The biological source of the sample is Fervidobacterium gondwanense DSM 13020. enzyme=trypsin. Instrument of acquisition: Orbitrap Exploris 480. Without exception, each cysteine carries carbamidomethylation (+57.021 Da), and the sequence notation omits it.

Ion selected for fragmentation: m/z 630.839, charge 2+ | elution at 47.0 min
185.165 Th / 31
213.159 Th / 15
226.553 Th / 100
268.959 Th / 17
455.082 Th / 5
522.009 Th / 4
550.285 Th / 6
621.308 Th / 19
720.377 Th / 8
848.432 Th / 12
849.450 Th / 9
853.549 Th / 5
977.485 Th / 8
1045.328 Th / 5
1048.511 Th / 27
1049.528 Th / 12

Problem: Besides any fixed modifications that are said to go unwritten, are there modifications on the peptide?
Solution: Modifications to report: none.

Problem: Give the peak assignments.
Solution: 621.308 (y5+), 720.377 (y6+), 848.432 (y7+), 977.485 (y8+), 1048.511 (y9+), 213.159 (b2+), 185.165 (a2+)

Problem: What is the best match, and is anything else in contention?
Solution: LVAEQVANFNR, very strong, 99%

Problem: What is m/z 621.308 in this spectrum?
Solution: The ion at m/z 621.308 is y5+, corresponding to the last 5 residues (ANFNR), charge 1+.

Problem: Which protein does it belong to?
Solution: Monosaccharide ABC transporter substrate-binding protein, CUT2 family (SAMN02745226_00135, A0A1M7RTK9), residues 175 to 185.

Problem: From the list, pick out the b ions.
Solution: b2.

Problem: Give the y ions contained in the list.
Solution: y5, y6, y7, y8 and y9.